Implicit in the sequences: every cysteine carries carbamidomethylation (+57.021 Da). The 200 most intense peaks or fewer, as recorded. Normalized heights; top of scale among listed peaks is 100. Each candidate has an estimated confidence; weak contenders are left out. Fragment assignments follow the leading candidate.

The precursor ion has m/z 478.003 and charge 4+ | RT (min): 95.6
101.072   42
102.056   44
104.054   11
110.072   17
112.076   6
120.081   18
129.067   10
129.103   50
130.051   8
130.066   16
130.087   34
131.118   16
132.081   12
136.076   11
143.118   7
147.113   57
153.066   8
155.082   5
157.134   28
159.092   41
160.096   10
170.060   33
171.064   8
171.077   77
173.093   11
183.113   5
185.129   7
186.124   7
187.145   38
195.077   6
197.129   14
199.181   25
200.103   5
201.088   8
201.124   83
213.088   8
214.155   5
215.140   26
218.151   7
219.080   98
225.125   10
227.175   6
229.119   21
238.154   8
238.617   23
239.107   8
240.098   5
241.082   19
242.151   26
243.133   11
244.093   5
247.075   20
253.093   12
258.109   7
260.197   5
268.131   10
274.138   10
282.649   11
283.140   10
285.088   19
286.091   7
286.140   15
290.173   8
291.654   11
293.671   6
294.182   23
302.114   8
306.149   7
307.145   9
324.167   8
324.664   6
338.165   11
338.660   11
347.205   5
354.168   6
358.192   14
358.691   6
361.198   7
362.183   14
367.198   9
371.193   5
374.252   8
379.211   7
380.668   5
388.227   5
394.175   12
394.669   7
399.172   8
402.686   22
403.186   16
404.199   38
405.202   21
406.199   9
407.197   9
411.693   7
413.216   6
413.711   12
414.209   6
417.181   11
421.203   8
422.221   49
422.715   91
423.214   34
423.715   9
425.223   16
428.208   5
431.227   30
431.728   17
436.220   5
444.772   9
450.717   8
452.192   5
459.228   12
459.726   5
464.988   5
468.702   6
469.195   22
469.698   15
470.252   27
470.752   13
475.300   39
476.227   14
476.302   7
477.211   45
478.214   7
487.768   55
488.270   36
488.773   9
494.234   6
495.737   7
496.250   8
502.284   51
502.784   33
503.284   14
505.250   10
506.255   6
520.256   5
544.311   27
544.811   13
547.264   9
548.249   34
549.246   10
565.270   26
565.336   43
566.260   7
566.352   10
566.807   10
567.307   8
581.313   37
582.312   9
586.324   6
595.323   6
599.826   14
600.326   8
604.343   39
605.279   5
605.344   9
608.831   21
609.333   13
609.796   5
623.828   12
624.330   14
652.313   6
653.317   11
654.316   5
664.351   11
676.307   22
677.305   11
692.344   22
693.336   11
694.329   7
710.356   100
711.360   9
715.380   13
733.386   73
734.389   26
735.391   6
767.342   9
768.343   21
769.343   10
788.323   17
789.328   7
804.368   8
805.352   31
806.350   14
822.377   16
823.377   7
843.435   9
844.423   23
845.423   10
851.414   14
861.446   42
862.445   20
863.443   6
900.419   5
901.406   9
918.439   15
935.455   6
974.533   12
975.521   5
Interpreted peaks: 101.072 is a1; 102.056 is Imm-E; 110.072 is Imm-H; 129.103 is y1-18; 130.087 is y1-17; 147.113 is y1; 199.181 is int LL-28; 200.103 is int AQ; 201.124 is y2-17; 214.155 is a2; 215.140 is int EL-28; 218.151 is y2; 225.125 is b2-17; 227.175 is int LL; 238.154 is y4^2; 238.617 is b4-18^2; 239.107 is b4-17^2; 240.098 is int QE-18; 242.151 is b2; 243.133 is int EL; 253.093 is int HD; 258.109 is int QE; 274.138 is b5-18^2; 283.140 is b5^2; 293.671 is y5-18^2; 338.165 is b6-18^2; 338.660 is b6-17^2; 358.192 is y6-18^2; 358.691 is y6-18^2 13C; 361.198 is b3-18; 362.183 is b3-17; 367.198 is y6^2; 371.193 is int QEL; 374.252 is y3; 379.211 is b3; 402.686 is b7-18^2; 403.186 is b7-18^2 13C; 411.693 is b7^2; 422.221 is y7-18^2; 422.715 is y7-17^2; 423.214 is y7-17^2 13C; 423.715 is y7-17^2 13C2; 431.227 is y7^2; 431.728 is y7^2 13C; 452.192 is int HDAQ; 459.228 is b8-18^2; 459.726 is b8-18^2 13C; 475.300 is y4; 476.227 is b4-18; 476.302 is y4 13C; 487.768 is y8^2; 488.270 is y8^2 13C; 488.773 is y8^2 13C2; 494.234 is b4; 544.311 is y9^2; 544.811 is y9^2 13C; 547.264 is b5-18; 548.249 is b5-17; 565.270 is b5; 599.826 is y10-18^2; 600.326 is y10-18^2 13C; 604.343 is y5; 605.344 is y5 13C; 608.831 is y10^2; 609.333 is y10^2 13C; 664.351 is y11-17^2; 676.307 is b6-17; 677.305 is b6-17 13C; 693.336 is b6; 715.380 is y6-18; 733.386 is y6; 734.389 is y6 13C; 735.391 is y6 13C2; 804.368 is b7-18; 805.352 is b7-17; 806.350 is b7-17 13C; 822.377 is b7; 823.377 is b7 13C; 843.435 is y7-18; 844.423 is y7-17; 845.423 is y7-17 13C; 861.446 is y7; 862.445 is y7 13C; 863.443 is y7 13C2; 918.439 is b8-17; 935.455 is b8; 974.533 is y8
Assignment: QLHDAQELLQEETRAK
Confidence: 99%
PTMs: none
Molecular formula: C80H133N25O29
Theoretical neutral mass: 1907.9701 Da
Explained intensity: 51%
From protein: Myosin-14 (MYH14, Q7Z406)
Location: 1333-1348

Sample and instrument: Organism: Homo sapiens. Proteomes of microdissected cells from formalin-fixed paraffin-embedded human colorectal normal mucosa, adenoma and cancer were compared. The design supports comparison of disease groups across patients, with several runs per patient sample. Sample details: material: colorectal tissue, microdissected cells (FFPE); clinical group: adenoma. The fragmentation method was HCD.